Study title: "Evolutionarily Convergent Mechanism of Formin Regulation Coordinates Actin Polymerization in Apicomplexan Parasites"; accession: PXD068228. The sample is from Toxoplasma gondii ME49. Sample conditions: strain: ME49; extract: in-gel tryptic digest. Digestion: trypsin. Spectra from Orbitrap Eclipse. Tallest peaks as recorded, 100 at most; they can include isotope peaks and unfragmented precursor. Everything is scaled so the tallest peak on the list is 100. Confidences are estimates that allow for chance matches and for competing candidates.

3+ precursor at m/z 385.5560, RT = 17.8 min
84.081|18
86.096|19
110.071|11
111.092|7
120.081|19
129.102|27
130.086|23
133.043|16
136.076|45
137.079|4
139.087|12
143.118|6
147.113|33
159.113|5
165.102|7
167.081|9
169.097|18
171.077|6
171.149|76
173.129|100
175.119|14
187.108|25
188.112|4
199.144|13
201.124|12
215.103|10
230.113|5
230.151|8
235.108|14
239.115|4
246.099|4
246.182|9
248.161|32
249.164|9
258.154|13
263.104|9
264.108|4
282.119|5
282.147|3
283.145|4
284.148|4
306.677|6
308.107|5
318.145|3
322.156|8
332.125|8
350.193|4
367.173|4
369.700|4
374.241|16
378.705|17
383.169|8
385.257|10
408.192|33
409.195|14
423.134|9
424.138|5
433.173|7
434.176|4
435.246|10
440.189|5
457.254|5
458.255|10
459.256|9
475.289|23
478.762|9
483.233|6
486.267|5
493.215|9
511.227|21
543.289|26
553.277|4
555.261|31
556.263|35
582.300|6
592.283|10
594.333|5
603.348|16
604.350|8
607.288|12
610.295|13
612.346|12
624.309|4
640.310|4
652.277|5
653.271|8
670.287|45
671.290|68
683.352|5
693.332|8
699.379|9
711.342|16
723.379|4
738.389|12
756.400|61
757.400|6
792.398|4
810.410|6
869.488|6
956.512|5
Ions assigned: 147.113 [y1 +K] | 246.182 [y2 +V] | 159.113 [y3++ +A] | 374.241 [y4 +G] | 475.289 [y5 +T] | 612.346 [y6 +H] | 306.677 [y6++] | 699.379 [y7 +S] | 350.193 [y7++] | 756.400 [y8 +G] | 378.705 [y8++] | 869.488 [y9 +L] | 435.246 [y9++] | 956.512 [y10 +S] | 478.762 [y10++] | 199.144 [b2 +VV] | 129.102 [y1-H2O] | 130.086 [y1-NH3] | 594.333 [y6-H2O] | 738.389 [y8-H2O] | 369.700 [y8-H2O++] | 171.149 [a2] | 230.113 [int TGA] | 264.108 [int GSH-H2O] | 282.119 [int GSH] | 367.173 [int HTGA] | 383.169 [int GSHT] | 84.081 [imm(K-NH3)] | 86.096 [imm(L/I)] | 110.071 [imm(H)] | 757.400 [y8 isotope]
First choice: VVSLGSHTGAVK [0.99]
Mods: none; Molecular formula: C50H87N15O16; Calculated monoisotopic mass: 1153.6455 Da; Share of listed intensity explained: 33%; Bonds covered: 10 of 11; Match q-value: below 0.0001; Protein: Mitotic checkpoint protein, BUB3 family protein (TGME49_245470, A0A125YYJ8); Measured neutral mass: 1153.646 Da